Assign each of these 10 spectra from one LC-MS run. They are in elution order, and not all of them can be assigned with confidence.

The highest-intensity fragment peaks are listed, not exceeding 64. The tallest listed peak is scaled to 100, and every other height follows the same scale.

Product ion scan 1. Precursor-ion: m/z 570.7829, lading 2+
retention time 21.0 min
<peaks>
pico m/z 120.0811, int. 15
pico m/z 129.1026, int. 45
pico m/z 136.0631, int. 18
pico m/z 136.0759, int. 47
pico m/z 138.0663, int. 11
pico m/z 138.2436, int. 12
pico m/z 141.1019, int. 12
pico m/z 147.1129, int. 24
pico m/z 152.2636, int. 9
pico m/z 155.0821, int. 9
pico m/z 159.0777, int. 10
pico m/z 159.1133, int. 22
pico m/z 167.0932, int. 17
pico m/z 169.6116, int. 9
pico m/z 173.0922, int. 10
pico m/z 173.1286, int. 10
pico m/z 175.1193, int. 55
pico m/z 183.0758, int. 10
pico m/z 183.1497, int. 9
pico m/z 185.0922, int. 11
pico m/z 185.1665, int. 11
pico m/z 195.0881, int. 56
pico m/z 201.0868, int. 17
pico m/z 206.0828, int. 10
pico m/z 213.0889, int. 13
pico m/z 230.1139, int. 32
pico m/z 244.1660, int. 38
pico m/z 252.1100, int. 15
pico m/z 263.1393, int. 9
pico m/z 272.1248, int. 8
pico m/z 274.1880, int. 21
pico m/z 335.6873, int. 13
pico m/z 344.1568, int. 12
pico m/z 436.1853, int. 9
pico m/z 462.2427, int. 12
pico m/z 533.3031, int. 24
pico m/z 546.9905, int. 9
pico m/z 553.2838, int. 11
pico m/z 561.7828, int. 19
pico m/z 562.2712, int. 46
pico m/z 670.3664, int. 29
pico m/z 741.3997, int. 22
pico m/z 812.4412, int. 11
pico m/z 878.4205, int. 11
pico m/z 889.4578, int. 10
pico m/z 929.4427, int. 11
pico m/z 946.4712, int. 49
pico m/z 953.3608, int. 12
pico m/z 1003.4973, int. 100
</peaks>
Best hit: HGGLQNMEVR - secure
Mods: none; Calculated monoisotopic mass: 1139.5506 Da; Backbone bonds with an ion: 5 of 9; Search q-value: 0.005; Stretches of unproven order: L4-E8
Peak assignments:
  167.0932 a2
  175.1193 y1
  195.0881 b2
  252.1100 b3
  274.1880 y2
  561.7828 p-H2O++
  562.2712 p-NH3++
  889.4578 y7
  946.4712 y8
  1003.4973 y9

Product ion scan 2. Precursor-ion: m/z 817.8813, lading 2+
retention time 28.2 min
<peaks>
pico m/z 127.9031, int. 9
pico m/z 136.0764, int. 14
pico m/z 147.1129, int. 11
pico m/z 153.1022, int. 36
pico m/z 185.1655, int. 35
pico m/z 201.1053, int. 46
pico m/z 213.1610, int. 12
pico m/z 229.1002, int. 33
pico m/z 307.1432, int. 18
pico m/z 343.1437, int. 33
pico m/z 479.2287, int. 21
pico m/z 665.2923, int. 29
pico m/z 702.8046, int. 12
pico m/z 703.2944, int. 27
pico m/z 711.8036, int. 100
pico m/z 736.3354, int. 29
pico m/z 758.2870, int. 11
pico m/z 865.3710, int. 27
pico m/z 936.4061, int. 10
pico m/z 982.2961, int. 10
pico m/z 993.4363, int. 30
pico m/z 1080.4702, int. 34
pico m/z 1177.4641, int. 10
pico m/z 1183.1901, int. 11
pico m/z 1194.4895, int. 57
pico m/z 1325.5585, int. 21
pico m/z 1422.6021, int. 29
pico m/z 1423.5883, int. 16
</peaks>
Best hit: VLPMNSGAEGGE[Methyl]TAC[Carbamidomethyl]K - favoured; alternatively VLPMNSGAE[Methyl]GGETAC[Carbamidomethyl]K - outside chance
Peak assignments, taking the likeliest candidate:
  147.1129 y1
  185.1655 a2
  201.1053 internal PM-CO
  213.1610 b2
  229.1002 internal PM
  307.1432 y2
  343.1437 internal PMN
  479.2287 y4
  702.8046 y14-H2O++
  703.2944 y14-NH3++
  711.8036 y14++
  736.3354 y7
  865.3710 y8
  936.4061 y9
  993.4363 y10
  1080.4702 y11
  1177.4641 y12-NH3
  1194.4895 y12
  1325.5585 y13
  1422.6021 y14

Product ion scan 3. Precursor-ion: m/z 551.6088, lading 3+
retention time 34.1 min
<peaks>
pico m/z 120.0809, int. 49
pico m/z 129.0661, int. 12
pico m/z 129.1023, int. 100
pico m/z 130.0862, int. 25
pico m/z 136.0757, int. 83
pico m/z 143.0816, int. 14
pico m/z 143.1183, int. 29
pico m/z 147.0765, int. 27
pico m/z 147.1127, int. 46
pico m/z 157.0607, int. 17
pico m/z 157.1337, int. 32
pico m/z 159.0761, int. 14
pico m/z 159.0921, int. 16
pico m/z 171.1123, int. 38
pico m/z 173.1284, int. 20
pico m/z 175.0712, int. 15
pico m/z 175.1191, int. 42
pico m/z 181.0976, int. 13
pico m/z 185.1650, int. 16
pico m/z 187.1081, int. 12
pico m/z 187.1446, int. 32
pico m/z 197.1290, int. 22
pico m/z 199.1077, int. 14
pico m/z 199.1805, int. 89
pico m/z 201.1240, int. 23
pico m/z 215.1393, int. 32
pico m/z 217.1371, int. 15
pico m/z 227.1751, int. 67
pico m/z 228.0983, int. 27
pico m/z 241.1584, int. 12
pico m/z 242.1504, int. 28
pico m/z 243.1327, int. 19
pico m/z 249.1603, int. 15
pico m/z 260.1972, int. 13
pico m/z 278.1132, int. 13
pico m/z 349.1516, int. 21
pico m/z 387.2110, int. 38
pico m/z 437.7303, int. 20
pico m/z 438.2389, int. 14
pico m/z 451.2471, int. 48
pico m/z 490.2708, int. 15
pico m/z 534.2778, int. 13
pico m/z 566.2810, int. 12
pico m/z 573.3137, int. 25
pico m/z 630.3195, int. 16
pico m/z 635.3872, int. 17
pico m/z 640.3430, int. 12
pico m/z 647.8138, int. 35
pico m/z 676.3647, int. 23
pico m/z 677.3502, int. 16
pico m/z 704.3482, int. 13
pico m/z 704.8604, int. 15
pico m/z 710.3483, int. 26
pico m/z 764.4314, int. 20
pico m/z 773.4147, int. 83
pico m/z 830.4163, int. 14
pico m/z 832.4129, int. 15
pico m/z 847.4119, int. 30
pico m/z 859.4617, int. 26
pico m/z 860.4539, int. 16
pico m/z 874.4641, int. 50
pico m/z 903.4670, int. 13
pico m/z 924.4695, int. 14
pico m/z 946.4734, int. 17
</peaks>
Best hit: SSAIYNAVHGNFSGTK - secure
Mods: none; Calculated monoisotopic mass: 1651.7954 Da; Backbone bonds with an ion: 8 of 15; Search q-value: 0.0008; Stretches of unproven order: N6-A7, G10-T15
Peak assignments:
  120.0809 Imm-F
  129.1023 y1-H2O
  130.0862 y1-NH3
  136.0757 Imm-Y
  147.0765 a2
  147.1127 y1
  157.0607 b2-H2O
  175.0712 b2
  228.0983 b3-H2O
  349.1516 internal YNA
  566.2810 y11++
  647.8138 y12++
  704.3482 y13++
  710.3483 y7
  847.4119 y8
  946.4734 y9

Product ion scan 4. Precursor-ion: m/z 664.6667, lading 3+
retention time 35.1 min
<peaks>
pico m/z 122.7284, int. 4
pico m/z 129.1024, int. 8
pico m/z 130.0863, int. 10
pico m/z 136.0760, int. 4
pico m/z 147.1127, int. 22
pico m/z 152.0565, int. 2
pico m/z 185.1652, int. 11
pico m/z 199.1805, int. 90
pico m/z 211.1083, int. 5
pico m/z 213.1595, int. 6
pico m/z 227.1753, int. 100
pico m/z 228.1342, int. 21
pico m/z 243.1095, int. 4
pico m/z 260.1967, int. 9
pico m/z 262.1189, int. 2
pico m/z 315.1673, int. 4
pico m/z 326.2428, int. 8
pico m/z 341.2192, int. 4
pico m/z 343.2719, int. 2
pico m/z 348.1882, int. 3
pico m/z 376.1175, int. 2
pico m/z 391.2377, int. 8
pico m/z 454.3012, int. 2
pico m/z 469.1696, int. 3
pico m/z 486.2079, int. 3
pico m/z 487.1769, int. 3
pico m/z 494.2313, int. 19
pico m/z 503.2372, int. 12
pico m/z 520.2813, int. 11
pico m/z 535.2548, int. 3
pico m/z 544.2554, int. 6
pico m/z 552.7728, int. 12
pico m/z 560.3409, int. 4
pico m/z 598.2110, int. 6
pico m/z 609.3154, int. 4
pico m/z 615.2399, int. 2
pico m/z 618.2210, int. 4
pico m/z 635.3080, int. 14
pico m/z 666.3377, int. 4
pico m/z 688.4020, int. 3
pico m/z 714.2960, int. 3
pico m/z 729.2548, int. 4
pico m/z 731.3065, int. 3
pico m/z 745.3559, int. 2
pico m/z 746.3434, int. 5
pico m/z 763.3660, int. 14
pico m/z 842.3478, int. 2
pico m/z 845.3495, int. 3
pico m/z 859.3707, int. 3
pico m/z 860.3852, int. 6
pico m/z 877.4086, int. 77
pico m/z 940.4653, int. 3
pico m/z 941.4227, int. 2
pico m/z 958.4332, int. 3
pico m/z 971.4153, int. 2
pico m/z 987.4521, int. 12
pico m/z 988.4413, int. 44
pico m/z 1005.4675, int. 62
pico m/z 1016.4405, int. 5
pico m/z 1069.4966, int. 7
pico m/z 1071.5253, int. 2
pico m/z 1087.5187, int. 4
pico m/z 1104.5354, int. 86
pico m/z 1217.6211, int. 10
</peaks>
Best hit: VQVHYYEDGNVQLVSNK - probable
Mods: none; Calculated monoisotopic mass: 1990.9749 Da; Backbone bonds with an ion: 5 of 16; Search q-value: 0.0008; Stretches of unproven order: V1-Q2, V3-V11, L13-V14, S15-N16
Peak assignments:
  129.1024 y1-H2O
  130.0863 y1-NH3
  136.0760 Imm-Y
  147.1127 y1
  211.1083 b2-NH3
  228.1342 b2
  348.1882 y3
  560.3409 y5
  609.3154 b5-H2O
  688.4020 y6
  1016.4405 b8-H2O

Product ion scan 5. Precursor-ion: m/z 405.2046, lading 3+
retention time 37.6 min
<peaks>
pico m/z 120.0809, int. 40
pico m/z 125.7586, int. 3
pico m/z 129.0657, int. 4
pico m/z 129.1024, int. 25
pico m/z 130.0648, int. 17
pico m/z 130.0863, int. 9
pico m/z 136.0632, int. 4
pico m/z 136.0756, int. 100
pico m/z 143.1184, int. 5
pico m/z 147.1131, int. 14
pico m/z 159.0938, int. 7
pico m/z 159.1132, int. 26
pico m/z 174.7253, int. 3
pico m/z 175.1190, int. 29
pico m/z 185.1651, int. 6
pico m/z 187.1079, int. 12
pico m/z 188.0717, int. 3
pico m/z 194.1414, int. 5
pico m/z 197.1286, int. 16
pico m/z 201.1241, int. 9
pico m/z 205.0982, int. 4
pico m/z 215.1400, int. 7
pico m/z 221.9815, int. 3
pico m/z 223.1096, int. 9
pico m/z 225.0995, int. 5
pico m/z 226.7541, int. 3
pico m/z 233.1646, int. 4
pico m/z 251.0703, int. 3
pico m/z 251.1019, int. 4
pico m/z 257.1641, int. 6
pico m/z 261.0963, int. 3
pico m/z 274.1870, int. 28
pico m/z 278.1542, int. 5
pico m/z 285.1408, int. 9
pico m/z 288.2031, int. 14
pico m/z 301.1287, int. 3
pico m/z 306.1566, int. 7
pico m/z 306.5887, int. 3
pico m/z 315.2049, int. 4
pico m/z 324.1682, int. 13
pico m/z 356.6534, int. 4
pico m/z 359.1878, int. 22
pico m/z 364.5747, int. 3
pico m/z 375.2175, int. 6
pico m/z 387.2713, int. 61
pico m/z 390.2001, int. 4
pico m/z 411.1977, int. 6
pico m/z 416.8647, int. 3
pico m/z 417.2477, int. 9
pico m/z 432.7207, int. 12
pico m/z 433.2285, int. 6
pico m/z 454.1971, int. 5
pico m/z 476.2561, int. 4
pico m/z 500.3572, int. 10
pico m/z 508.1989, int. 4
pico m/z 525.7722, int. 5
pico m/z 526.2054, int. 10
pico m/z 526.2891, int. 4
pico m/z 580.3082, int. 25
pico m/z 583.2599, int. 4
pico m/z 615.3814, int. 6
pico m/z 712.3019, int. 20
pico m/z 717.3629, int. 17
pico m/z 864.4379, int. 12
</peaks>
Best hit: YSVFHYEIR - secure
Mods: none; Calculated monoisotopic mass: 1212.5928 Da; Backbone bonds with an ion: 8 of 8; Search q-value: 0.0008; Stretches of unproven order: none
Peak assignments:
  120.0809 Imm-F
  136.0756 Imm-Y
  159.1132 internal SV-CO
  175.1190 y1
  187.1079 internal SV
  223.1096 a2
  251.1019 b2
  288.2031 y2
  301.1287 internal HY
  359.1878 y5++
  417.2477 y3
  432.7207 y6++
  525.7722 y8++
  580.3082 y4
  717.3629 y5
  864.4379 y6

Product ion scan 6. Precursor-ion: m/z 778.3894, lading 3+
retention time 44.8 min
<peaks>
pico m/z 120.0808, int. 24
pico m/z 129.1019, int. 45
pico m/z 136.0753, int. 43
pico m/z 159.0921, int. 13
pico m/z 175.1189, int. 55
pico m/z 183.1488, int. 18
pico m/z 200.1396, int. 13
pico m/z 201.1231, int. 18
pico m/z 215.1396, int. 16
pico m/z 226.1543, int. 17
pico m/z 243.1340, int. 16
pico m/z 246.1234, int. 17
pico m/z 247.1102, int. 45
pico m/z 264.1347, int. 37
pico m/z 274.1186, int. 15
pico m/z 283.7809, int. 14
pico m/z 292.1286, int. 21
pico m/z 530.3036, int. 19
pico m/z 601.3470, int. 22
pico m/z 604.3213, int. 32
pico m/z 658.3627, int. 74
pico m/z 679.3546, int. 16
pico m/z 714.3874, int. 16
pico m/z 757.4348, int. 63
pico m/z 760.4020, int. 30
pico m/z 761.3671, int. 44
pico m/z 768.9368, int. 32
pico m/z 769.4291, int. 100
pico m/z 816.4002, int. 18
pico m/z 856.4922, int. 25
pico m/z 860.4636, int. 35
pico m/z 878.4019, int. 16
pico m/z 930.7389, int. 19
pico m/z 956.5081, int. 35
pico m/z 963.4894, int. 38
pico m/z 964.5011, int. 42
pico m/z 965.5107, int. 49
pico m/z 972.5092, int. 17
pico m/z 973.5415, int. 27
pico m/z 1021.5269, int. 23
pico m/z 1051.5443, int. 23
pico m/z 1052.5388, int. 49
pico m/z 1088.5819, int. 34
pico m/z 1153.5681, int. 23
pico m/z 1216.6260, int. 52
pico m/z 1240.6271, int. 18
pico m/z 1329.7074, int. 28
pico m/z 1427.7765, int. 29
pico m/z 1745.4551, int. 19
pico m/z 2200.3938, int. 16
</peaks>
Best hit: QYPVVDHTYDC[Carbamidomethyl]VVVGAGGAGLR - probable
Mods: carbamidomethylation on C11; Calculated monoisotopic mass: 2332.1270 Da; Backbone bonds with an ion: 8 of 21; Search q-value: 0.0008; Stretches of unproven order: Q1-Y2, P3-D6, H7-V12, G17-L21
Peak assignments:
  136.0753 Imm-Y
  175.1189 y1
  264.1347 a2
  274.1186 b2-H2O
  292.1286 b2
  530.3036 y6
  601.3470 y7
  658.3627 y8
  757.4348 y9
  816.4002 y16++
  856.4922 y10

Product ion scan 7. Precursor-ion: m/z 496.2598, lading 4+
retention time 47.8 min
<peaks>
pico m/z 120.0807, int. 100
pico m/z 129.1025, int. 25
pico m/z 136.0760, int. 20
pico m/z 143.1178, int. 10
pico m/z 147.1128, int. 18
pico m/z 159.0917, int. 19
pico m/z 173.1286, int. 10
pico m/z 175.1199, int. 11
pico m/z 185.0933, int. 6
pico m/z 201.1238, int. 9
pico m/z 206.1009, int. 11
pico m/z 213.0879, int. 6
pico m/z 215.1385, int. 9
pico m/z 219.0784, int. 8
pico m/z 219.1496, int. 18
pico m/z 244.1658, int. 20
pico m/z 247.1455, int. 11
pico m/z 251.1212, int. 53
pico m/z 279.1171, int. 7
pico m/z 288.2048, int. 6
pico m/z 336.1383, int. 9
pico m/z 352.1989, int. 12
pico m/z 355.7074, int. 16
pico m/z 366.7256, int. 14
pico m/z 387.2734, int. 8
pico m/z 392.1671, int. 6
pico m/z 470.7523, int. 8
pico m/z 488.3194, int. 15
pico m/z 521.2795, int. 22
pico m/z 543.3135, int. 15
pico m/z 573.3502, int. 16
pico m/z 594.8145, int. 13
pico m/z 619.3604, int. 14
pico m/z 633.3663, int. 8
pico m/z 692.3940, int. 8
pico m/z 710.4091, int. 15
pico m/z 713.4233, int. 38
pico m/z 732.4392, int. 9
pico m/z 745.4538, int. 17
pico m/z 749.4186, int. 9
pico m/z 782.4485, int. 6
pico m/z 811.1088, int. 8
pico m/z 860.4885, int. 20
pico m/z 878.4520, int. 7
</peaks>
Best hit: LTHLEEAFTSE[Methyl]HWLVR - probable
Mods: methylation on E11; Calculated monoisotopic mass: 1981.0058 Da; Backbone bonds with an ion: 9 of 15; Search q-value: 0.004; Stretches of unproven order: L1-T2, L4-A7, S10-E11, L14-V15
Peak assignments:
  120.0807 Imm-F
  159.0917 Imm-W
  175.1199 y1
  215.1385 b2
  352.1989 b3
  355.7074 y5++
  387.2734 y3
  470.7523 y7++
  521.2795 y8++
  573.3502 y4
  594.8145 y9++
  710.4091 y5

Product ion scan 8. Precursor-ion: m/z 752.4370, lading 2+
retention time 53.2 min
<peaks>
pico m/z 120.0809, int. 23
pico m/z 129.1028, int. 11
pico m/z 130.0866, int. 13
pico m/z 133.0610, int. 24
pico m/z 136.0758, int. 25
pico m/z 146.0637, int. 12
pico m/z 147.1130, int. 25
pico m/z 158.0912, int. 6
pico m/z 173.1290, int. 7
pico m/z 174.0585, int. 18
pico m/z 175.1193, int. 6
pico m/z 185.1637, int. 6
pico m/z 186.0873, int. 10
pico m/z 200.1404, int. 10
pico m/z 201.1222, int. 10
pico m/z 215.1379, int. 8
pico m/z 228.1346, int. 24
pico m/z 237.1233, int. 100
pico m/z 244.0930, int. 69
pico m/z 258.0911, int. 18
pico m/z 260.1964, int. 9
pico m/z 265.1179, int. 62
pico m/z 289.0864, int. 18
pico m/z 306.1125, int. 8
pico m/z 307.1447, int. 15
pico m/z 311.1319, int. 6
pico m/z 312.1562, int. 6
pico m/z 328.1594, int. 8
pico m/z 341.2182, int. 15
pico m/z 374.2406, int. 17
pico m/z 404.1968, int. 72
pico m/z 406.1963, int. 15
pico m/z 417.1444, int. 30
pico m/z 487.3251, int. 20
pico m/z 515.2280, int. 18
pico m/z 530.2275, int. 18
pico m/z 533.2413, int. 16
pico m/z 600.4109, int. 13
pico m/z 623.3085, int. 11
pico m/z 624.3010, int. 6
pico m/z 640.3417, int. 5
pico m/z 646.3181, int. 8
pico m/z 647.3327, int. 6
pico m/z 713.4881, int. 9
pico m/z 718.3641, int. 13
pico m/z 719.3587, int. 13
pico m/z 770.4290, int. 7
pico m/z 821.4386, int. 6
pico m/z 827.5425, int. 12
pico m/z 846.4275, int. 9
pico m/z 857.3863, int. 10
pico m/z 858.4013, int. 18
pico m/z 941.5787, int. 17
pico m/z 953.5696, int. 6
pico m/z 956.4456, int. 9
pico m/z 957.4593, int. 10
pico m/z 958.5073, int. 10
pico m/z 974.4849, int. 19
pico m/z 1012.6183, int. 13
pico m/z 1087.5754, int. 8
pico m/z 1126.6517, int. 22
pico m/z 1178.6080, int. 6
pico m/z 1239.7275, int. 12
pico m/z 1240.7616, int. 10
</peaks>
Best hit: VYLNANNLLLNIK selected as M+2 - probable; alternatively VYLN[Deamidated]ANNLLLNIK selected as M+1 - outside chance
Mods: none; Calculated monoisotopic mass: 1500.8664 Da; Backbone bonds with an ion: 11 of 12; Stretches of unproven order: V1-Y2
Peak assignments, taking the likeliest candidate:
  129.1028 y1-H2O
  130.0866 y1-NH3
  136.0758 Imm-Y
  147.1130 y1
  260.1964 y2
  374.2406 y3
  487.3251 y4
  600.4109 y5
  713.4881 y6
  827.5425 y7
  941.5787 y8
  1012.6183 y9
  1126.6517 y10
  1239.7275 y11

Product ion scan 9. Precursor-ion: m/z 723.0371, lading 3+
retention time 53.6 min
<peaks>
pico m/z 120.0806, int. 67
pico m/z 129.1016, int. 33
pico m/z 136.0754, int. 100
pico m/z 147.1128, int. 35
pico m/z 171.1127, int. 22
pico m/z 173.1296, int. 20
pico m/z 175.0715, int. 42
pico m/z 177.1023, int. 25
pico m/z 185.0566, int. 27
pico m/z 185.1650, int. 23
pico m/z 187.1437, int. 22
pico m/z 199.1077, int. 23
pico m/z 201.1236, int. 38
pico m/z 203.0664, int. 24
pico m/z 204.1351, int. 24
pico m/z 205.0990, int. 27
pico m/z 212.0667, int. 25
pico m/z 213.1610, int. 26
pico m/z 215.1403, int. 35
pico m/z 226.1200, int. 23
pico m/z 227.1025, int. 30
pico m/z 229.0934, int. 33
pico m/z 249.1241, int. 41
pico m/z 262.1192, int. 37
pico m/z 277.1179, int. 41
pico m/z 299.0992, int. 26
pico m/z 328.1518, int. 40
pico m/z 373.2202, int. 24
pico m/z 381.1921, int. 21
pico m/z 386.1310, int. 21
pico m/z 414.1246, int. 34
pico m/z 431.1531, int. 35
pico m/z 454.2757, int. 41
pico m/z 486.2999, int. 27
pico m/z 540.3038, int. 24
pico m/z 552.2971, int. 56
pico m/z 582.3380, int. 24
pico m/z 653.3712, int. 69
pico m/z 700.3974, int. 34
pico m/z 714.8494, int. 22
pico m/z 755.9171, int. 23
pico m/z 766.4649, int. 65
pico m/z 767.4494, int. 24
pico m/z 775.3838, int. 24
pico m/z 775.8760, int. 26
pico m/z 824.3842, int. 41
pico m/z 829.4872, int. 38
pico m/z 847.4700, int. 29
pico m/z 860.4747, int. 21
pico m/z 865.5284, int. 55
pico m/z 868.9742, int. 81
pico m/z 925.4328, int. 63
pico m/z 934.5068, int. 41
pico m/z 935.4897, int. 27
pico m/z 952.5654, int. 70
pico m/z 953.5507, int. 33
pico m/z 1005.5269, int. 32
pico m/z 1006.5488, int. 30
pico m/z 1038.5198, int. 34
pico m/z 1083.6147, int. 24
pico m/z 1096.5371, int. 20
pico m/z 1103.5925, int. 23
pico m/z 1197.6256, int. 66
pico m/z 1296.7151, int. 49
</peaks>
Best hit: DSNNPETLIN[Deamidated]MAVLAQHLGK selected as M+1 - uncertain; alternatively DSNNPETLINMAVLAQHLGK selected as M+2 - outside chance
Peak assignments, taking the likeliest candidate:
  129.1016 y1-H2O
  147.1128 y1
  175.0715 a2
  185.0566 b2-H2O
  203.0664 b2
  204.1351 y2
  299.0992 b3-H2O
  328.1518 internal PET
  414.1246 b4-NH3
  431.1531 b4
  454.2757 y4
  582.3380 y5
  653.3712 y6
  766.4649 y7
  865.5284 y8
  925.4328 b17++

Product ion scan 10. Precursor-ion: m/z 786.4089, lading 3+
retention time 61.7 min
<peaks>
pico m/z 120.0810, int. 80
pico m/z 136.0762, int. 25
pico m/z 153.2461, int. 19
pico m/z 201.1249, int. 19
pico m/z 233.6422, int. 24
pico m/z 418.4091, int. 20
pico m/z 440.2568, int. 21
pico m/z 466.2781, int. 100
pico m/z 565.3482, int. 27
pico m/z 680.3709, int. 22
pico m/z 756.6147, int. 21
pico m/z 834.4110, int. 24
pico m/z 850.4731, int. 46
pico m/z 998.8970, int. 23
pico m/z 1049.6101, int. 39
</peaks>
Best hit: VSTLGQTEC[Carbamidomethyl]ISGFIAIDVPPPR - uncertain
Peak assignments:
  120.0810 Imm-F
  201.1249 internal IS
  233.6422 y4++
  440.2568 b5-H2O
  466.2781 y4
  565.3482 y5
  680.3709 y6

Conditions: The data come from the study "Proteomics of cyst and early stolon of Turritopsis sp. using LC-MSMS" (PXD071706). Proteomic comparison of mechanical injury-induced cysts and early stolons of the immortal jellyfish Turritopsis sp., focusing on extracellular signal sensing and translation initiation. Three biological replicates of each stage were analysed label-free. Sample conditions: organism: Turritopsis sp; material: cyst; treatment: mechanical injury. The proteins were cleaved with trypsin. Note that the data were acquired on LTQ Orbitrap with HCD fragmentation.